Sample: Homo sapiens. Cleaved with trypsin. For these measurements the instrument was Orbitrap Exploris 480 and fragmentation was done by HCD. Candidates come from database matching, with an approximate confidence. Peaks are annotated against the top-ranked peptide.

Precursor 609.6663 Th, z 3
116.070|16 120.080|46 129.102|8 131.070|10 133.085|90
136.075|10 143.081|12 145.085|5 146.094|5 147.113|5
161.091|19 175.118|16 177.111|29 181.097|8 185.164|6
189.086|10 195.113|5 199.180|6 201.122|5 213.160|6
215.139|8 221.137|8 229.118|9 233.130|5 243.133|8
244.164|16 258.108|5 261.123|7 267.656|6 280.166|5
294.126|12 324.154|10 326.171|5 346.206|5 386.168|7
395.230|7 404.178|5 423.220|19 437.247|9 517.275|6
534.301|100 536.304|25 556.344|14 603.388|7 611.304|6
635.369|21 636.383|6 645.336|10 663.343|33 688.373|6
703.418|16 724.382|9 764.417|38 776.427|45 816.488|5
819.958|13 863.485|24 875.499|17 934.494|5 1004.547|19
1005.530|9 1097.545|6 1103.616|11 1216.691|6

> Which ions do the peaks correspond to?
175.118 → y1
437.247 → y3
534.301 → y4
267.656 → y4^2
663.343 → y5
776.427 → y6
875.499 → y7
1004.547 → y8
1103.616 → y9
1216.691 → y10
819.958 → y14^2
189.086 → b2
611.304 → b6
724.382 → b7
517.275 → y4-NH3
645.336 → y5-H2O
934.494 → b9-H2O
161.091 → a2
324.154 → int. PPE
326.171 → int. PEV
423.220 → int. PPEV
536.304 → int. PPEVI
136.075 → immonium Y

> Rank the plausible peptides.
STPPEVIVEVLEPYVR, almost certain, 99%

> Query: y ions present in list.
y1, y3, y4, y5, y6, y7, y8, y9, y10 and y14.

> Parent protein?
RNA-binding protein 6 (RBM6, P78332), residues 666 to 681.